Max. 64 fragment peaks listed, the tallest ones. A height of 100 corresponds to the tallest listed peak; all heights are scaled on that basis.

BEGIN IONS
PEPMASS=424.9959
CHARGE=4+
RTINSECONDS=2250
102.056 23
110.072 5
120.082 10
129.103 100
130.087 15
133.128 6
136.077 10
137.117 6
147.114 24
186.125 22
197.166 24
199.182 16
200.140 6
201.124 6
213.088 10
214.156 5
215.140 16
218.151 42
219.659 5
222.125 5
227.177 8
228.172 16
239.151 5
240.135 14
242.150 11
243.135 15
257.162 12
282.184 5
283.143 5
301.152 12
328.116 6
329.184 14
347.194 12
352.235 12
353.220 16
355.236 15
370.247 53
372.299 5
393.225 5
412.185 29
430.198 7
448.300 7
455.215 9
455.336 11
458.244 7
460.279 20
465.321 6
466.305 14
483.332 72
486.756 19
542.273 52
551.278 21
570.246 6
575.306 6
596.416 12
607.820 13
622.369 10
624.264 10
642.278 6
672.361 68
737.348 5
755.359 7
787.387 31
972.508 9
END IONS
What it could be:
1. KQLILEGKDPDLEAK	99%
PTMs: none
Elemental formula: C75H129N19O25
Monoisotopic mass: 1695.9407 Da
Precursor error: +8.1 ppm
Bond coverage: 13 of 14
From protein: Probable ATP-dependent RNA helicase DDX49 (DDX49, Q9Y6V7)
Protein's organism: Homo sapiens
Neutral mass: 1695.954 Da
Order taken from the database: K1-Q2
Explained peaks:
102.056: imm. E
129.103: y1-H2O
130.087: y1-NH3
147.114: y1
186.125: internal GK
199.182: internal LI-CO
200.140: y2-H2O
201.124: y2-NH3
213.088: internal DP
214.156: internal QL-CO
215.140: internal LE-CO
218.151: y2
227.177: internal LI
239.151: b2-H2O
240.135: b2-NH3
242.150: internal QL
243.135: internal LE
257.162: b2
301.152: internal GKD
328.116: internal DPD
329.184: y3-H2O
347.194: y3
352.235: b3-H2O
353.220: b3-NH3
355.236: internal QLI
370.247: b3
430.198: internal EGKD
455.215: internal PDLE
455.336: a4
458.244: y8 2+
460.279: y4
465.321: b4-H2O
466.305: b4-NH3
483.332: b4
486.756: y9 2+
542.273: y10-H2O 2+
551.278: y10 2+
575.306: y5
596.416: b5
607.820: y11 2+
672.361: y6
787.387: y7
972.508: y9

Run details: Sample organism: Homo sapiens. Conditions of this sample: extract: whole proteome; method: triplex SILAC (light/medium/heavy), basic reversed-phase fractionation, Q Exactive; silac mix: light DMSO, medium lenalidomide 1 uM, heavy lenalidomide 10 uM; fraction: 16. Enzyme used for proteolysis: trypsin. Peptides were fragmented with HCD.